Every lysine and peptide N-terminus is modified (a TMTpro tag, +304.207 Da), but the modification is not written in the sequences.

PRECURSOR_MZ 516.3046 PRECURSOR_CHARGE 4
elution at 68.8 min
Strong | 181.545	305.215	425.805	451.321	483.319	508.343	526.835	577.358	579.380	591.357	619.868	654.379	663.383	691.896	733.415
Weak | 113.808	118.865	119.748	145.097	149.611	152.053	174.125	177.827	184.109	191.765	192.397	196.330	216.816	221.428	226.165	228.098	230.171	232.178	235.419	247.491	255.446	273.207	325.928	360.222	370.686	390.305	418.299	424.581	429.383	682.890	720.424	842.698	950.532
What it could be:
* LKDSEGSGTAGK 0.99
PTMs: only the fixed ones | Molecular formula: C70[13C]21H155N17[15N]6O29 | Calculated mass: 2061.1888 Da | Precursor error: +0.3 ppm | Explained intensity: 70% | Bonds covered: 11 of 11 | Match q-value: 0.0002 | Protein match: Intersectin-1 (Itsn1, Q9Z0R4) | Taxon: Mus musculus | Order not fixed by the main ion series: none
Peaks accounted for: 226.17 = y1^2, 305.22 = tag ion, 360.22 = y5-H2O^2, 390.31 = a1, 418.30 = b1, 425.81 = b2^2, 451.32 = y1, 483.32 = b3^2, 508.34 = y2, 526.84 = b4^2, 579.38 = y3, 591.36 = b5^2, 619.87 = b6^2, 654.38 = b7-H2O^2, 663.38 = b7^2, 682.89 = b8-H2O^2, 691.90 = b8^2, 720.42 = y5-NH3, 733.42 = b9-H2O^2

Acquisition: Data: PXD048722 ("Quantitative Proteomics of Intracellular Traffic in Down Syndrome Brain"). This one is from Mus musculus. The proteins underwent trypsin digestion. Acquired on Orbitrap Fusion.